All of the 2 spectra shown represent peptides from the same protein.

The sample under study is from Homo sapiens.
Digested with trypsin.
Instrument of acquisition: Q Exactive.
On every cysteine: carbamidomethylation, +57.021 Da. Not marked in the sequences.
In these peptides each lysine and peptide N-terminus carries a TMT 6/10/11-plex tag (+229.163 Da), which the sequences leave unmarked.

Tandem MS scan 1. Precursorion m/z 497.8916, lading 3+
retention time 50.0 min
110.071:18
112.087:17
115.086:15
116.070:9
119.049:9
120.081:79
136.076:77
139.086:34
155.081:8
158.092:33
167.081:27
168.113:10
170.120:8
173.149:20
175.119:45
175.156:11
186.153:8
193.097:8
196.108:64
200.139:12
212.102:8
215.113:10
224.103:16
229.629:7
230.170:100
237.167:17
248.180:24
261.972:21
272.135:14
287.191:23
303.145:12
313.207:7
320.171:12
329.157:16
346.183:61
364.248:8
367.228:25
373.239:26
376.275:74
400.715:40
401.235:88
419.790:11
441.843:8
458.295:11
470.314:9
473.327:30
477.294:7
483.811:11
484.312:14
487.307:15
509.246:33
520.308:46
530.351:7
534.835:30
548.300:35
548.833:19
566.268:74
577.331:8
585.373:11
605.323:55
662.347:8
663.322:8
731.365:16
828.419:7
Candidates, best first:
1. GNFGGS[+79.9663]PGYGGGR	0.99
Fragment annotation: tag ion 230.170, b2 401.235, imm(F) 120.081, imm(Y) 136.076, y6 566.268, y4 346.183, b4 605.323, a3 520.308, y1 175.119, b3 548.300, y1-NH3 158.092, y5 509.246, a2 373.239, b1 287.191, imm(R-NH3) 112.087, y4-NH3 329.157, b6-H3PO4 731.365, y3-NH3 272.135, y2-NH3 215.113, PG internal 155.081, a4 577.331, y7 663.322, b5 662.347, b7-H3PO4 828.419

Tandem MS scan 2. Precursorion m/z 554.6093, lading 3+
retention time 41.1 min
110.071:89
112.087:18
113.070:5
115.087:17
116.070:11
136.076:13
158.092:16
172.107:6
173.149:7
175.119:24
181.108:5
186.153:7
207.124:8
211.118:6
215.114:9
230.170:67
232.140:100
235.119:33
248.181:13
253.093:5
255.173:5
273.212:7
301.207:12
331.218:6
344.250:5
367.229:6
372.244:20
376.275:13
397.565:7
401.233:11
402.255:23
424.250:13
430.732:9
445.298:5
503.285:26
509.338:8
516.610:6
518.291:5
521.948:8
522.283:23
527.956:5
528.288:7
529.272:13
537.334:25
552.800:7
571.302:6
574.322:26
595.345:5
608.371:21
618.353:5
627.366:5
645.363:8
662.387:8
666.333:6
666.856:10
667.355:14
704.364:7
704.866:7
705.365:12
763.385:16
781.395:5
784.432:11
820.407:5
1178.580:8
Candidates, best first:
1. AAMAARPHS[+79.9663]IDGR	0.99
Fragment annotation: y2 232.140, imm(H) 110.071, tag ion 230.170, PH internal 235.119, b4 574.322, b3 503.285, y1 175.119, b2 372.244, imm(R-NH3) 112.087, y7-H3PO4 763.385, y1-NH3 158.092, b11-H3PO4++ isotope 667.355, y5-H3PO4 529.272, b1 301.207, b6++ 401.233, b6-NH3 784.432, b11-H3PO4++ 666.856, y2-NH3 215.114, b5 645.363, p-H3PO4+++ 521.948, PH-CO internal 207.124, a1 273.212, b9-H3PO4++ 552.800, y6-H3PO4 666.333, a2 344.250, b8++ 518.291

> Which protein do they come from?
Heterogeneous nuclear ribonucleoproteins A2/B1 (HNRNPA2B1, P22626).

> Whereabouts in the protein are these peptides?
AAMAARPHSIDGR (77-89), GNFGGSPGYGGGR (254-266).

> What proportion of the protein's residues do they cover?
26 of 353 residues covered (7%).